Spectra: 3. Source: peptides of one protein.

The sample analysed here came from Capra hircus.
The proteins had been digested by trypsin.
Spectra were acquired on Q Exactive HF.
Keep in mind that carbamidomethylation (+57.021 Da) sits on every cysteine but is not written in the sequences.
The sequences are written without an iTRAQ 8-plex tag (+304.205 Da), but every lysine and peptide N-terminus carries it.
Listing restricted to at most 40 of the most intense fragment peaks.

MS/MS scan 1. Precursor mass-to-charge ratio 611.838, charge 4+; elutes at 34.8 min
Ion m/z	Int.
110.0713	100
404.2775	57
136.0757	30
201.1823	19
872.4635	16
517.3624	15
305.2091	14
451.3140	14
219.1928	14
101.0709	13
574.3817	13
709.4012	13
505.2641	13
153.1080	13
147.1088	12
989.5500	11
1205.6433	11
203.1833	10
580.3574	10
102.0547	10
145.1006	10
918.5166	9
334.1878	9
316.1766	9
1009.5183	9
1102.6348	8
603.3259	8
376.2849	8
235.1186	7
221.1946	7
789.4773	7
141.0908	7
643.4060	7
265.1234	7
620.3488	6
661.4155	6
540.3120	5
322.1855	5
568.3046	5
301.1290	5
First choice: VLGSQEALHPVHYEEK
Est. probability: 0.99
Peak identities:
451.3140	y1
580.3574	y2
709.4012	y3
872.4635	y4
1009.5183	y5
505.2641	y5²⁺
1205.6433	y7
603.3259	y7²⁺
404.2775	b1
517.3624	b2
574.3817	b3
661.4155	b4
789.4773	b5
918.5166	b6
989.5500	b7
1102.6348	b8
620.3488	b9²⁺
643.4060	b4-H2O
376.2849	a1
235.1186	internal-HP
301.1290	internal-HY
322.1855	internal-ALH
334.1878	internal-HPV
101.0709	Imm-Q
102.0547	Imm-E
110.0713	Imm-H
136.0757	Imm-Y
305.2091	cleaved tag

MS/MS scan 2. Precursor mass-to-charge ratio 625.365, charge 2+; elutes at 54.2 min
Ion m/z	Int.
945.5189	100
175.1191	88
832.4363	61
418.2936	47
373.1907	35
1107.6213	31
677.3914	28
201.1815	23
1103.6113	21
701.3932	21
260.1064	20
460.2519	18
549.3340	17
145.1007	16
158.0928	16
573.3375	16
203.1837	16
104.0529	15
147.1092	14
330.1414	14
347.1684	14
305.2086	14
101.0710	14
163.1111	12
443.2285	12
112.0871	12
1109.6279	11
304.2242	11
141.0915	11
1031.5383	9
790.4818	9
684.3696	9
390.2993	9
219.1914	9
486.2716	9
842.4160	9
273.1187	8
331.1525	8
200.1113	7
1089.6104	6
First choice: IMQLLGDR
Est. probability: 0.99
Peak identities:
175.1191	y1
347.1684	y3
460.2519	y4
573.3375	y5
701.3932	y6
832.4363	y7
418.2936	b1
549.3340	b2
677.3914	b3
790.4818	b4
158.0928	y1-NH3
273.1187	y2-NH3
330.1414	y3-NH3
443.2285	y4-NH3
684.3696	y6-NH3
390.2993	a1
260.1064	internal-MQ
373.1907	internal-MQL
486.2716	internal-MQLL
101.0710	Imm-Q
104.0529	Imm-M
112.0871	Imm-R-NH3

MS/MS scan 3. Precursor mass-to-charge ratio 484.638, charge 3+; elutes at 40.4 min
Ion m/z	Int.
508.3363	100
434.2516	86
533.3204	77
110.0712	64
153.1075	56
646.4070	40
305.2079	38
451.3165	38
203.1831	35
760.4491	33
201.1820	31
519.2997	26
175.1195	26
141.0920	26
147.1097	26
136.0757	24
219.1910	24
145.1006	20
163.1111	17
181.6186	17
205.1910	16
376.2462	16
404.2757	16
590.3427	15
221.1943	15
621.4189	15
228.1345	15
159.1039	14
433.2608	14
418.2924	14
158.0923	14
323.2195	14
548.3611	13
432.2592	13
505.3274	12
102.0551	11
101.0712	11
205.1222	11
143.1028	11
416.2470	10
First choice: EVLNALGK
Est. probability: 0.99
Peak identities:
451.3165	y1
508.3363	y2
621.4189	y3
434.2516	b1
533.3204	b2
646.4070	b3
760.4491	b4
505.3274	a2
102.0551	Imm-E

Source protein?
Amine oxidase (MAOA, A0A452EMC8).

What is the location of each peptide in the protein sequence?
IMQLLGDR (153-160), VLGSQEALHPVHYEEK (285-300), EVLNALGK (363-370).

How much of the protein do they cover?
Of the 432 residues in the protein, the peptides cover 32, or 7%.